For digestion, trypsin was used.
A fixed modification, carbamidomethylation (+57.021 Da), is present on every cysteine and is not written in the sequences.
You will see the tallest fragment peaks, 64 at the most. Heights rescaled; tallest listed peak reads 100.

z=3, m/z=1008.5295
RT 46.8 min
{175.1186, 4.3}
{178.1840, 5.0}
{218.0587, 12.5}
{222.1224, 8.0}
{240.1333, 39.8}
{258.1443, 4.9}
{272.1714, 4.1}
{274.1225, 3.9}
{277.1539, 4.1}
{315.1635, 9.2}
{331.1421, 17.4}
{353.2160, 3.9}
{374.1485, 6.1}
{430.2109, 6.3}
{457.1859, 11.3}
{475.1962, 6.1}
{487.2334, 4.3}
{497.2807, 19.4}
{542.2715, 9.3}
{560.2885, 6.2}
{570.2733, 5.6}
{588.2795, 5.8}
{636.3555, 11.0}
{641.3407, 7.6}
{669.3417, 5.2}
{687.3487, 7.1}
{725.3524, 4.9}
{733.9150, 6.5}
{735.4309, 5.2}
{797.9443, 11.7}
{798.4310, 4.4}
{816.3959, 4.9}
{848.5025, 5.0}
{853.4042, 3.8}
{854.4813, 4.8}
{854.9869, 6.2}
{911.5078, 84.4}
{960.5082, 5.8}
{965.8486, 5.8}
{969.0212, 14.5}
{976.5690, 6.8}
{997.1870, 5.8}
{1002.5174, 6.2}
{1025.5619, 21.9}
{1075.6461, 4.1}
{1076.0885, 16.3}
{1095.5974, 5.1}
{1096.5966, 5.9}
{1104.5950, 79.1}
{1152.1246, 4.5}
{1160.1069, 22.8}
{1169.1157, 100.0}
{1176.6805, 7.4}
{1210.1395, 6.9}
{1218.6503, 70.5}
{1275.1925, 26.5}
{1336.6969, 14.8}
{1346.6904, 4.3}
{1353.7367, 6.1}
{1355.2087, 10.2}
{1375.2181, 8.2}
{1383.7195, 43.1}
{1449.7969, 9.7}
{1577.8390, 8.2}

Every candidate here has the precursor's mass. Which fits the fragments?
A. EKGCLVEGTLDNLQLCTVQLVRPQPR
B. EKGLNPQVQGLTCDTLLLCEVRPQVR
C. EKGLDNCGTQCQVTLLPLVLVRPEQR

Select A (EKGCLVEGTLDNLQLCTVQLVRPQPR).

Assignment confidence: 0.99
Explained peaks: {"y1": 175.1186, "int(GC)": 218.0587, "b2-18": 240.1333, "b2": 258.1443, "y2": 272.1714, "int(CL)": 274.1225, "b3": 315.1635, "int(GCL)": 331.1421, "int(GCLV)": 430.2109, "b4-18": 457.1859, "b4": 475.1962, "y4": 497.2807, "a5": 560.2885, "b5-18": 570.2733, "b5": 588.2795, "y5-17": 636.3555, "b6-18": 669.3417, "b6": 687.3487, "y12^2+": 733.9150, "y6-17": 735.4309, "y13^2+": 797.9443, "b7": 816.3959, "y7-17": 848.5025, "y14^2+": 854.4813, "y14^2+ 13C": 854.9869, "y15^2+": 911.5078, "y16-17^2+": 960.5082, "y16^2+": 969.0212, "y8-17": 976.5690, "precursor-18^3+": 1002.5174, "y17^2+": 1025.5619, "y18^2+": 1076.0885, "y19-18^2+": 1095.5974, "y19^2+": 1104.5950, "y20-18^2+": 1160.1069, "y20^2+": 1169.1157, "y10-17": 1176.6805, "y21-17^2+": 1210.1395, "y21^2+": 1218.6503, "y22^2+": 1275.1925, "y23-17^2+": 1346.6904, "y11": 1353.7367, "y23^2+": 1355.2087, "y24-17^2+": 1375.2181, "y24^2+": 1383.7195, "y12-17": 1449.7969}